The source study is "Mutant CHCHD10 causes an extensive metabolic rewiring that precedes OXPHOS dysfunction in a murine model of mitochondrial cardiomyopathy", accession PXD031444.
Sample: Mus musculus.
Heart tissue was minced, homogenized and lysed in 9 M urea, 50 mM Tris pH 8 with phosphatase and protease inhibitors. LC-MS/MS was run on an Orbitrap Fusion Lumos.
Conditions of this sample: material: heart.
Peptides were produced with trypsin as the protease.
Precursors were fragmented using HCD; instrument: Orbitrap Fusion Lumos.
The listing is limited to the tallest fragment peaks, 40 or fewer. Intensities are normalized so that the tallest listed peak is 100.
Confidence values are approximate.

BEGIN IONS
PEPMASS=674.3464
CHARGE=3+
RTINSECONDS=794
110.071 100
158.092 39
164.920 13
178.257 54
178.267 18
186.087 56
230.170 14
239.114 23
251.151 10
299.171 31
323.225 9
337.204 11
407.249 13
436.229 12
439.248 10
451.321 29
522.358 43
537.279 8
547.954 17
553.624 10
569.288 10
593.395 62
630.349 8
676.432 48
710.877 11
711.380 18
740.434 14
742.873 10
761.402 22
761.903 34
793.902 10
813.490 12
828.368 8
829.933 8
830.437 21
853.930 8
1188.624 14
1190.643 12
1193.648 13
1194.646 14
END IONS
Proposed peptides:
1. NAIHTYTQAGSHM(ox)AAK(tmtpro) (firm, 98%)
Theoretical neutral mass: 2020.0121 Da
Precursor error: +2.6 ppm
Matched intensity: 63%
Cleavages seen: 9 of 15
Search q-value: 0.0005
Protein match: Catalase (Cat, P24270)
Position in protein: 507-522
Organism: Mus musculus
Annotation:
451.321 y1
522.358 y2
593.395 y3
740.434 y4
439.248 y5^2
742.873 y11^2
186.087 b2
299.171 b3
436.229 b4
537.279 b5
676.432 y4-CH4SO
813.490 y5-CH4SO
407.249 y5-CH4SO^2
710.877 y11-CH4SO^2
158.092 a2
239.114 internal-HT
251.151 internal-IH
110.071 imm(H)
711.380 y11-CH4SO^2 13C